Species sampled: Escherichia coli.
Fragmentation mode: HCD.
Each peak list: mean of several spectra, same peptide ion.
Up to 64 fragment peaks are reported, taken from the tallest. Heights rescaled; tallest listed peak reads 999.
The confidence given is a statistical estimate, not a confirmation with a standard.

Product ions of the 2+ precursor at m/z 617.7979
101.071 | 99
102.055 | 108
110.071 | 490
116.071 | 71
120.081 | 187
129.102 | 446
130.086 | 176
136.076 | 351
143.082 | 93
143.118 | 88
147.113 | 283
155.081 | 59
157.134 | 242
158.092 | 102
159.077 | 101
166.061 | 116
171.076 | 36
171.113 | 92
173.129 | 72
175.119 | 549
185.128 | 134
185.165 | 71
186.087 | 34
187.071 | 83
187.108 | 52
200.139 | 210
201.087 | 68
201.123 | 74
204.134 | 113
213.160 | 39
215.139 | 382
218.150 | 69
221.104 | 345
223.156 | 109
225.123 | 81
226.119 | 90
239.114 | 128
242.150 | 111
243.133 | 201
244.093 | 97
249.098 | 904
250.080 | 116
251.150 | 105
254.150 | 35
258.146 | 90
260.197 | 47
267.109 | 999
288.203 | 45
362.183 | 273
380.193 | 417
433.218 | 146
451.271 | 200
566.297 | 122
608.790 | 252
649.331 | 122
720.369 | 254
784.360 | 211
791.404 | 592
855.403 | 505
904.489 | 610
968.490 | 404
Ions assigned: y1 +R = 175.12, y2 +L = 288.20, y3 +Y = 451.27, y4 +D = 566.30, y7 +AAM[Oxidation] = 855.40, y8 +L = 968.49, b2 +EH = 267.11, b3 +L = 380.19, y1-17 = 158.09, y5-64 = 649.33, y6-64 = 720.37, y7-64 = 791.40, y8-64 = 904.49, b2-18 = 249.10, b3-18 = 362.18, b4-18 = 433.22, a1 = 102.06, a2 = 239.11, p-18^2 = 608.79, int(AA) = 143.08, int(LA-28) = 157.13, int(LA) = 185.13, int(HL-28) = 223.16, int(HL) = 251.15, H immonium = 110.07, Y immonium = 136.08
Potential peptides:
1. EHLAAM[Oxidation]DYLR [almost certain, 99%]
Theoretical neutral mass: 1233.5812 Da; Share of listed intensity explained: 65%; Organism: Escherichia coli; Order taken from the database: E1-H2, A4-M6